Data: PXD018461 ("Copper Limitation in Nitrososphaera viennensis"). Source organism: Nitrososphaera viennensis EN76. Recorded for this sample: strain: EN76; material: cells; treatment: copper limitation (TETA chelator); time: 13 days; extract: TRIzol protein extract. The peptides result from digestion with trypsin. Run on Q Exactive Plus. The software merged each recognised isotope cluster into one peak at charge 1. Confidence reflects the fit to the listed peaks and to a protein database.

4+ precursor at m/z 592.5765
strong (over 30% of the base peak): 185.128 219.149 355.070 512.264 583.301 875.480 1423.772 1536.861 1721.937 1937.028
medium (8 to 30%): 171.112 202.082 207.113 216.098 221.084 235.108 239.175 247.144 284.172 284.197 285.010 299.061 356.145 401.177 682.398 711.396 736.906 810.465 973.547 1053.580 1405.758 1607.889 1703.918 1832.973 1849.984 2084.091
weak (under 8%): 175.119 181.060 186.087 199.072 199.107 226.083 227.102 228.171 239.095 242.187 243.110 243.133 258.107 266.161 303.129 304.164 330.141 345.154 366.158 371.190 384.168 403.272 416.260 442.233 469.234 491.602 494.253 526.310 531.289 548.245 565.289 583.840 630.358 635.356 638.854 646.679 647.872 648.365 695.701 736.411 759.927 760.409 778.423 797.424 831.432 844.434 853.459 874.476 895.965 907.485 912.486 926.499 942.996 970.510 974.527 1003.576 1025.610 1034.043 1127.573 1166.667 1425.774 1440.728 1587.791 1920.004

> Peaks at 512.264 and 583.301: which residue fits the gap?
The spacing of 71.037 matches alanine (A), whose residue mass is 71.037.

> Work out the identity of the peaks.
y2 284.172 | y4 512.264 | y5 583.301 | y6 711.396 | y7 810.465 | y9 1053.580 | y10 1166.667 | y10^2 583.840 | y11^2 647.872 | y12 1423.772 | y13 1536.861 | y14 1607.889 | y15 1721.937 | y16 1849.984 | y17 1937.028 | b2 185.128 | b3 284.197 | b8 831.432 | y2-H2O 266.161 | y4-H2O 494.253 | y8-H2O 907.485 | y12-H2O 1405.758 | y13-H2O^2 759.927 | y15-H2O 1703.918 | y16-NH3 1832.973 | y17-NH3 1920.004 | b9-H2O 926.499 | b13-NH3 1425.774 | b19-NH3^2 1034.043 | AV internal 171.112 | NA internal 186.087 | FS-CO internal 207.113 | SQ internal 216.098 | VF-CO internal 219.149 | VK internal 228.171 | FS internal 235.108 | LK internal 242.187 | QN internal 243.110 | IE internal 243.133 | VF internal 247.144 | EQ internal 258.107 | SQN internal 330.141 | PMH internal 366.158 | IEQ internal 371.190 | SQNA internal 401.177

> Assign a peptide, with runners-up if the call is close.
1) LAVFSQNAIEQLKDVKAPMHK [0.99]